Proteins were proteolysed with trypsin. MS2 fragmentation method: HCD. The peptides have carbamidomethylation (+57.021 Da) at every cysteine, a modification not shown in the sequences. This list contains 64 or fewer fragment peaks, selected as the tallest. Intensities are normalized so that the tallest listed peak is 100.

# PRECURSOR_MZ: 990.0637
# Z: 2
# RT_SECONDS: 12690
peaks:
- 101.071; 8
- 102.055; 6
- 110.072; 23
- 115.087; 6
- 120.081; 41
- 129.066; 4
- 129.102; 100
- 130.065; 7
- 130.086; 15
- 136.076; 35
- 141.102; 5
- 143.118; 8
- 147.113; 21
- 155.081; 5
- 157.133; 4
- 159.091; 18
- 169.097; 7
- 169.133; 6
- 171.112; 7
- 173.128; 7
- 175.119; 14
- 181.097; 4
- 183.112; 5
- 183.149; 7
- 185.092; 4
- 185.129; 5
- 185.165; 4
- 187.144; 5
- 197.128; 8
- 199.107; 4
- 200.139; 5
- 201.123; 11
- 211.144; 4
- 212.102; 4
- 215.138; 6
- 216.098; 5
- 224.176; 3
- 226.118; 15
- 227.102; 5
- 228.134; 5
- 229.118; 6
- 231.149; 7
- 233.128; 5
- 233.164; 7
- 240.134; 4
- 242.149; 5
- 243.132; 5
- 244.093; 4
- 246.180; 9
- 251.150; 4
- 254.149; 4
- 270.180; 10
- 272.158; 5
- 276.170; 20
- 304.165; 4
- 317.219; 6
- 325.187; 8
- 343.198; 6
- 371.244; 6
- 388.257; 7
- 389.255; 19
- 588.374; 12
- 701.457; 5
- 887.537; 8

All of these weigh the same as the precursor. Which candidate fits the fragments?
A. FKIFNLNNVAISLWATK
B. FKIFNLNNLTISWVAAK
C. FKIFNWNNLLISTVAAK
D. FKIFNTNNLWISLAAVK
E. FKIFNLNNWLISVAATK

Answer: D (FKIFNTNNLWISLAAVK). The number of matched b and y ions is 3 for A, 4 for B, 4 for C, 9 for D and 3 for E.

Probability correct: 99%
Peak annotations: {"120.081": "imm. F", "129.102": "y1-H2O", "130.086": "y1-NH3", "147.113": "y1", "159.091": "imm. W", "242.149": "internal AAV", "246.180": "y2", "276.170": "b2", "317.219": "y3", "343.198": "internal SLAA", "371.244": "b3-H2O", "388.257": "y4", "389.255": "b3", "588.374": "y6", "701.457": "y7", "887.537": "y8"}